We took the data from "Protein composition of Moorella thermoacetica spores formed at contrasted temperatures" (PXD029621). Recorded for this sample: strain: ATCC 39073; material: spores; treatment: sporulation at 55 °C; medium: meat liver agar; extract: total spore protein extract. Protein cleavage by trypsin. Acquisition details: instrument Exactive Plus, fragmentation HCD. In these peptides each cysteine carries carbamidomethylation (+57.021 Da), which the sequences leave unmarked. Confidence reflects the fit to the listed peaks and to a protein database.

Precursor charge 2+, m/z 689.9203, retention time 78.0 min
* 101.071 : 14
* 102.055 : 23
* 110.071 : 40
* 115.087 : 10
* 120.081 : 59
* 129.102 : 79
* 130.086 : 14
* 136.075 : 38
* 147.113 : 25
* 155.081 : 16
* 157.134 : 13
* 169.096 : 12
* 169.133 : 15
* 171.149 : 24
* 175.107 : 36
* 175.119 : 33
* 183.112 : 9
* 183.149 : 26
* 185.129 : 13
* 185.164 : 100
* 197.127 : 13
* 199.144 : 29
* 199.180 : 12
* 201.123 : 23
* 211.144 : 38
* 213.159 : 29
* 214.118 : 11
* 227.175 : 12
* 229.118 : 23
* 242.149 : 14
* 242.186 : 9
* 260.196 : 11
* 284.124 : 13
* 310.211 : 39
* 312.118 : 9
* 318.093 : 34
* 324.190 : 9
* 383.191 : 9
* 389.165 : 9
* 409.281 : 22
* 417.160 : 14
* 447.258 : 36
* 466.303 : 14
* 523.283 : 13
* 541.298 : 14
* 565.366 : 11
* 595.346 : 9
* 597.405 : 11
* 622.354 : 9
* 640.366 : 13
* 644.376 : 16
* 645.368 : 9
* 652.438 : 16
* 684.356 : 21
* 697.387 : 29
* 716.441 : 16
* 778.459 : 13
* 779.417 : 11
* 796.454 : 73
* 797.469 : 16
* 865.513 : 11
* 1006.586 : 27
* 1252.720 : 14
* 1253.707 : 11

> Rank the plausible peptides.
EVLQAVGVPLVVVG - 0.99

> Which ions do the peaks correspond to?
796.45: b8, 310.21: internal VPL, 175.11: y2, 697.39: b7, 1006.59: b10, 201.12: a2, 102.06: a1, 229.12: b2, 409.28: internal VPLV, 101.07: Imm-Q, 541.30: b5, 523.28: b5-H2O, 640.37: b6, 622.35: b6-H2O, 324.19: b3-H2O

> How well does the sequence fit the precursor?
Calc. m/z 689.9189, error +2.1 ppm.

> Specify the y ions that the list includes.
y2.

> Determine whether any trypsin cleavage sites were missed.
Zero.

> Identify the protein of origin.
Corrinoid/iron-sulfur protein small subunit (acsD, Q07341), residues 123 to 136.